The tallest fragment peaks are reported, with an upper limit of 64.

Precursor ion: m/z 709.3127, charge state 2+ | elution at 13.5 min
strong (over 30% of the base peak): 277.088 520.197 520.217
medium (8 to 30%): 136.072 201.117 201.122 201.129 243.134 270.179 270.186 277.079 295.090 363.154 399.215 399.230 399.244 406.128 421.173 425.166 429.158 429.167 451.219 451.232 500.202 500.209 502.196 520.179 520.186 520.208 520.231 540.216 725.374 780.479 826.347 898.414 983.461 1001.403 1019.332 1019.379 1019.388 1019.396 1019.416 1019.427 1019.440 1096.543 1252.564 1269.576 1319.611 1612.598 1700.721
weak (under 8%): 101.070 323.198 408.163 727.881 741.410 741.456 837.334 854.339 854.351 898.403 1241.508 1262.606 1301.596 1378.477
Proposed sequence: GVIEPDTDAPQEM[+15.9949] (90%)
Mods: oxidation on M13
Chemical formula: C58H92N14O25S
Calculated mass: 1416.6079 Da
Matched intensity: 25%
Backbone bonds with an ion: 5 of 12
Observed mass: 1416.611 Da
Annotation: 295.090 [y2+], 520.208 [y4+], 1019.396 [y9+], 270.179 [b3+], 399.230 [b4+], 898.414 [b9+], 1252.564 [b12+], 277.088 [y2-H2O+], 406.128 [y3-NH3+], 502.196 [y4-H2O+], 1001.403 [y9-H2O+], 429.158 [PDTD internal], 500.202 [PDTDA internal], 101.070 [Q immonium]

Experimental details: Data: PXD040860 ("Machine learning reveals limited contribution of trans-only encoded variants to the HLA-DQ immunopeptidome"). Sample species: Homo sapiens. The peptides went into the measurement without being digested by a protease. Analysis was carried out on TripleTOF 5600.